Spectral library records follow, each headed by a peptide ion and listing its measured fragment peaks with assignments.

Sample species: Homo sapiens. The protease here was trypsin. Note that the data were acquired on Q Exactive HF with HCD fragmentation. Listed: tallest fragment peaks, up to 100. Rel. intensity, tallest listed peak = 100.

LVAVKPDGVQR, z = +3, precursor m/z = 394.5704
- 129.102; 60.7
- 143.118; 9.5 (internal-VA-CO)
- 171.112; 5.6 (internal-VA)
- 175.119; 3.8 (y1)
- 185.164; 33.3 (a2)
- 213.159; 5.9 (b2)
- 228.170; 5.2 (internal-VK)
- 286.151; 1.7 (y2-NH3)
- 303.177; 1.6 (y2)
- 336.177; 6.2 (y6^2)
- 341.182; 1.7 (internal-KPD)
- 369.176; 1.3 (internal-PDGV)
- 391.712; 4.2 (y7-NH3^2)
- 400.225; 17.1 (y7^2)
- 449.759; 1.0 (y8^2)
- 459.267; 27.0 (y4)
- 485.277; 4.5 (y9^2)
- 534.812; 3.7 (y10^2)
- 557.268; 1.1 (y5-NH3)
- 574.294; 6.2 (y5)
- 653.338; 1.5 (y6-H2O)
- 654.322; 3.7 (y6-NH3)
- 671.346; 100.0 (y6)
- 799.440; 12.9 (y7)
- 898.506; 2.3 (y8)
Posterior probability: 99%